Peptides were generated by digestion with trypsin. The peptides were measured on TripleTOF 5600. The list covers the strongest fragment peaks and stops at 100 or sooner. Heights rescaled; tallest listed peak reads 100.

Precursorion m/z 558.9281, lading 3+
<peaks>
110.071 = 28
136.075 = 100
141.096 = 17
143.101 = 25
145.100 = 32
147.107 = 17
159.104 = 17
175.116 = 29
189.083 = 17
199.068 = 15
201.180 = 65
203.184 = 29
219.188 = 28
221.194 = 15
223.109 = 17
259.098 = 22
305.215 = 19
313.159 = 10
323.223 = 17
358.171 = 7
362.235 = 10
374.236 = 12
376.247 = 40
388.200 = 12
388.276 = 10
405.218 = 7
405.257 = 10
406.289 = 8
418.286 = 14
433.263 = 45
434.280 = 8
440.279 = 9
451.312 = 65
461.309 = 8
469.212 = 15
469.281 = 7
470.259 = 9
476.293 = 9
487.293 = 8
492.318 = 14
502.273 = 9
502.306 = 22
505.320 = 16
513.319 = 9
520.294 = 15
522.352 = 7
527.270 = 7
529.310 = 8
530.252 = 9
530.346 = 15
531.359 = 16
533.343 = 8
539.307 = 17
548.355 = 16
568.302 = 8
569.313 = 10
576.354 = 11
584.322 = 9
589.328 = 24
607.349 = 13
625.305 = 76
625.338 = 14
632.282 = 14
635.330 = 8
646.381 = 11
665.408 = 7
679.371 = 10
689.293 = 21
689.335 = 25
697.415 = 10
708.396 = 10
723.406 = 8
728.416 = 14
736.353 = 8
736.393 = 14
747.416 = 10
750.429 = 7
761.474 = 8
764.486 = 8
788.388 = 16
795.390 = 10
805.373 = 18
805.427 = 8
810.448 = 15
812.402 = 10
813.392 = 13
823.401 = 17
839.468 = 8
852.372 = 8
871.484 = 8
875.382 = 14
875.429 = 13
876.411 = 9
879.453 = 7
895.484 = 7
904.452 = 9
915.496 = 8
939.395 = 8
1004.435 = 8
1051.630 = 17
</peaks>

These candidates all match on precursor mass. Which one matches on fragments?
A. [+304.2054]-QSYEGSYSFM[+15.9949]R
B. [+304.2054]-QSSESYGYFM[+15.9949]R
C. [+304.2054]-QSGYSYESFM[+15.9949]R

Answer: B
Count the b and y ions that match: 4 for A, 8 for B and 3 for C.

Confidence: high
Fragment matches: y_1 175.116 | y_3 469.212 | y_4 632.282 | y_5 689.293 | y_6 852.372 | y_7 939.395 | b_1 433.263 | b_2 520.294 | b_4 736.393 | b_5 823.401 | y_3-64 405.218 | y_5-64 625.305 | y_8-64 1004.435 | b_3-18 589.328 | a_2 492.318 | imm(Y) 136.075